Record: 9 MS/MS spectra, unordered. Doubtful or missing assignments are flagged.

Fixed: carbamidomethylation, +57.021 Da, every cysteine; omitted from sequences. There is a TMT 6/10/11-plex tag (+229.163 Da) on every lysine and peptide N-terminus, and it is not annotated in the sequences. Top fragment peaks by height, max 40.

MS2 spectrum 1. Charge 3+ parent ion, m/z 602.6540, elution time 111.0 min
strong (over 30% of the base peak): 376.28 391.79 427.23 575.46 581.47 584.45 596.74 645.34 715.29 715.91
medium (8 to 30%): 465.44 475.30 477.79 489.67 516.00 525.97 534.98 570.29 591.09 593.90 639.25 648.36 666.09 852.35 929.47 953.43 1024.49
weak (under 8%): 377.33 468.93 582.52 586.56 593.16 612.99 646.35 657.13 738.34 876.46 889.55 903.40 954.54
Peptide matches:
1. SSLQHATNVGIM[Oxidation]FR: very strong
Mods: oxidation on M12
Chemical formula: C75[13C]4H129N22[15N]O23S
Intensity explained: 59%
Termini: one end was not made by the enzyme
Assignments: a2 (376.28); b5^2 (391.79); b8-18^2 (525.97); b8^2 (534.98); b9-18^2 (575.46); y10^2 (581.47); b9^2 (584.45); precursor-18^3 (596.74); b10^2 (612.99); y5 (639.25); b4 or y11^2 (645.34); y6 (738.34); y7 (852.35); y8 (953.43); y9 (1024.49)

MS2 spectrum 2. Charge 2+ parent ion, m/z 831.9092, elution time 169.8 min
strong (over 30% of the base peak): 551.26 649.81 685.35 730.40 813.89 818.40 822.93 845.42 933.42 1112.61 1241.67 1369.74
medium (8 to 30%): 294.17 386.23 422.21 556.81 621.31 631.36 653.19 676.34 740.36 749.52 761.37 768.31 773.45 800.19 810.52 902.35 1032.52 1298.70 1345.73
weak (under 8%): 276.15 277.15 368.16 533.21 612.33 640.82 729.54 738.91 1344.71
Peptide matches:
1. TNDAVDGPIEGAQF: very strong
Mods: only the fixed ones
Chemical formula: C69[13C]4H112N17[15N]O26
Intensity explained: 64%
Termini: one end was not made by the enzyme
Assignments: y2-18 (276.15); y2 (294.17); y4 (422.21); y5-18 (533.21); y5 (551.26); b4 (631.36); b5 (730.40); y7 (761.37); y8 (818.40); precursor-18^2 (822.93); b6 (845.42); b7 (902.35); y9 (933.42); y10 (1032.52); b9 (1112.61); b10 (1241.67); b11 (1298.70); b12 (1369.74)

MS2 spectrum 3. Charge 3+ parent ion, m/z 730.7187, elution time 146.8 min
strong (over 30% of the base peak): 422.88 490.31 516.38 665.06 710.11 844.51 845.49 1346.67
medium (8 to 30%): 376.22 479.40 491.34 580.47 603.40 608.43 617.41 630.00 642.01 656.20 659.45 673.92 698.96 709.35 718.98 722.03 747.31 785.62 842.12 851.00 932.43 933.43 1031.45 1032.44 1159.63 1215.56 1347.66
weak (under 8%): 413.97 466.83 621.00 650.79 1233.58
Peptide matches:
1. DICEGQVN[Deamidated]SLPGSINK: strong
Mods: deamidation on N8
Chemical formula: C87[13C]8H158N22[15N]2O32S
Intensity explained: 81%
Assignments: y1 (376.22); y6-18^2 (413.97); y6^2 (422.88); b6^2 (466.83); y7^2 (479.40); y2 (490.31); y2 iso1 (491.34); b7^2 (516.38); y9^2 (580.47); y3 (603.40); b9-18^2 (608.43); b9^2 (617.41); y10-18^2 (621.00); y10^2 (630.00); b10-18^2 (665.06); b10^2 (673.92); b4 (747.31); b13-18^2 (785.62); b14-18^2 (842.12); y6 (844.51); y6 iso1 (845.49); b14^2 (851.00); b6 (932.43); b6 iso1 (933.43); b7 (1031.45); b7 iso1 (1032.44); y9 (1159.63); b9-18 (1215.56); b9 (1233.58); b10 (1346.67); b10 iso1 (1347.66)

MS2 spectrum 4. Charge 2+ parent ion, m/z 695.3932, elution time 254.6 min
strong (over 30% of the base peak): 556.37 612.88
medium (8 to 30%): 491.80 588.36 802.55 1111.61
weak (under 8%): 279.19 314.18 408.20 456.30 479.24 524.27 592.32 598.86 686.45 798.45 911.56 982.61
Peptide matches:
1. DGSVPLLAEIF: very strong
Mods: only the fixed ones
Chemical formula: C62[13C]4H105N12[15N]O19
Intensity explained: 28%
Termini: one end was not made by the enzyme
Assignments: y2 (279.19); y3 (408.20); y4 (479.24); b4 (588.36); y5 (592.32); precursor-18^2 (686.45); b6 (798.45); y7 (802.55); b7 (911.56); b8 (982.61); b9 (1111.61)

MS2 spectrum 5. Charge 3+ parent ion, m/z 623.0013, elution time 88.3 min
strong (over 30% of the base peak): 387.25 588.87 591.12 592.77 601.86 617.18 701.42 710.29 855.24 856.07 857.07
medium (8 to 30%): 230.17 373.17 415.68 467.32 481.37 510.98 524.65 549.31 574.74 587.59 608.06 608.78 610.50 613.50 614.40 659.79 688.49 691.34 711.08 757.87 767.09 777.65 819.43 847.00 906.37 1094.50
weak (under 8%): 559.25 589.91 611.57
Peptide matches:
1. KGEGMSQAATICR: very strong
Mods: only the fixed ones
Chemical formula: C71[13C]8H137N21[15N]2O24S2
Intensity explained: 46%
Termini: one end was not made by the enzyme
Assignments: b3^2 (387.25); b4^2 (415.68); b5^2 (481.37); b6^2 (524.65); y4 (549.31); b7^2 (588.87); precursor-18^3 (617.18); b9^2 (659.79); y6 (691.34); b10-18^2 (701.42); b10^2 (710.29); b11-18^2 (757.87); b11^2 (767.09); y7 (819.43); b12^2 (847.00); y8 (906.37); y10 (1094.50)

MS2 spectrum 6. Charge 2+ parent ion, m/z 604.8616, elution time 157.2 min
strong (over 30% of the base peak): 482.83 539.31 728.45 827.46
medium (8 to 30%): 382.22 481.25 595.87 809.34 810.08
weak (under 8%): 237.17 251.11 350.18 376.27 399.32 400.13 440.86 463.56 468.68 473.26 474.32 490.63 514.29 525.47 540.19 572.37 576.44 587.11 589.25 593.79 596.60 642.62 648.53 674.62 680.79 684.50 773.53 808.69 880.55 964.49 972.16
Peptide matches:
1. VAVNDVHLL: very strong
Mods: only the fixed ones
Chemical formula: C52[13C]4H94N13[15N]O15
Intensity explained: 71%
Termini: one end was not made by the enzyme
Assignments: y3 or b2-18 (382.22); y8^2 (440.86); y4 or b3-18 (481.25); b7^2 (482.83); b8^2 (539.31); precursor-18^2 (595.87); b5 (728.45); y7 (809.34); b6 (827.46); y8 (880.55); b7 (964.49)

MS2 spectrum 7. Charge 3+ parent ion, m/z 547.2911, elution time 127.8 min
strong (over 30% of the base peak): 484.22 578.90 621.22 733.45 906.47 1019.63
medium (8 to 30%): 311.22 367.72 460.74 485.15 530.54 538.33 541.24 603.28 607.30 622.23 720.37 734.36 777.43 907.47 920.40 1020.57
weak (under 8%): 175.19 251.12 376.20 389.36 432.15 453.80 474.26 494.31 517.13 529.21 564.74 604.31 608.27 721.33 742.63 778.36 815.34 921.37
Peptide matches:
1. TYIIGELHPDD[Dehydrated]R: weak
2. TYIIGELHPD[Dehydrated]DR: weak
Too few site-determining ions to place the modification firmly.
Assignments (top candidate): y1 (175.19); y5^2 (311.22); y6^2 (367.72); y7^2 (432.15); b6^2 (453.80); y8^2 (460.74); y4 (484.22); y4 iso1 (485.15); b2 (494.31); y9^2 (517.13); precursor-18^3 (541.24); y10-18^2 (564.74); b8^2 (578.90); y5-18 (603.28); b3 (607.30); b3 iso1 (608.27); y5 (621.22); y5 iso1 (622.23); b4 (720.37); b4 iso1 (721.33); b11^2 (733.45); b5 (777.43); b5 iso1 (778.36); b6 (906.47); b6 iso1 (907.47); y8 (920.40); y8 iso1 (921.37); b7 (1019.63); b7 iso1 (1020.57)

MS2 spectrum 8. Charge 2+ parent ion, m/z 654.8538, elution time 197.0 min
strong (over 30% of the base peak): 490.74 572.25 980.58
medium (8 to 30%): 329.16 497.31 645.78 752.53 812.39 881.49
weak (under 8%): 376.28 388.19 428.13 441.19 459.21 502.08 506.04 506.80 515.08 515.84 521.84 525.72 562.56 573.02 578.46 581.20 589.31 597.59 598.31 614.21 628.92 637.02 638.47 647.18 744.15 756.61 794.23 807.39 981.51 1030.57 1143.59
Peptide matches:
1. APVPTGEVYF: very strong
Mods: only the fixed ones
Chemical formula: C60[13C]4H94N11[15N]O17
Intensity explained: 41%
Termini: one end was not made by the enzyme
Assignments: y2 (329.16); y3 (428.13); b3 (497.31); precursor-18^2 (645.78); b6 (752.53); y7 (812.39); b7 (881.49); b8 (980.58); b8 iso1 (981.51); b9 (1143.59)

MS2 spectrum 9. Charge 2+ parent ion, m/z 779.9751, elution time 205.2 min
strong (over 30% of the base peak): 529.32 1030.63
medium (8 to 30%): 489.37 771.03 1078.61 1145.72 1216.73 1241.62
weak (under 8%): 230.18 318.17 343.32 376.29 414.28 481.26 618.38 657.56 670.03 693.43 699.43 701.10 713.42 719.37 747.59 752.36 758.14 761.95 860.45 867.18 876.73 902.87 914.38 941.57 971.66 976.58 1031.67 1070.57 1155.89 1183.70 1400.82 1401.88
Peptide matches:
1. LAN[Deamidated]GLLEELK: very strong
Mods: deamidation on N3
Chemical formula: C65[13C]8H125N13[15N]2O21
Intensity explained: 67%
Assignments: b1 (343.32); y1 (376.29); b2 (414.28); y2 (489.37); b3 (529.32); y3 (618.38); b5 (699.43); y4 (747.59); precursor-18^2 (771.03); y5 (860.45); b7 (941.57); y7 (1030.63); y7 iso1 (1031.67); b8 (1070.57); y8 (1145.72); b9 (1183.70); y9 (1216.73)

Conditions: This sample is of Rattus norvegicus origin. Rats were fed a choline-deficient L-amino acid-defined (CDAA) diet with cholesterol to induce NASH or a choline-supplemented (CSAA) control diet, and liver and plasma were profiled by TMT proteomics at 12 weeks to find fibrosis-predictive plasma biomarkers. Healthy and diseased animals were distributed equally across TMT plexes, and the results were integrated with liver RNA-Seq and histology. Proteins were digested with trypsin. Instrument: Orbitrap Fusion Lumos (fragmentation by CID). Fragment m/z values are accurate only to about 0.5.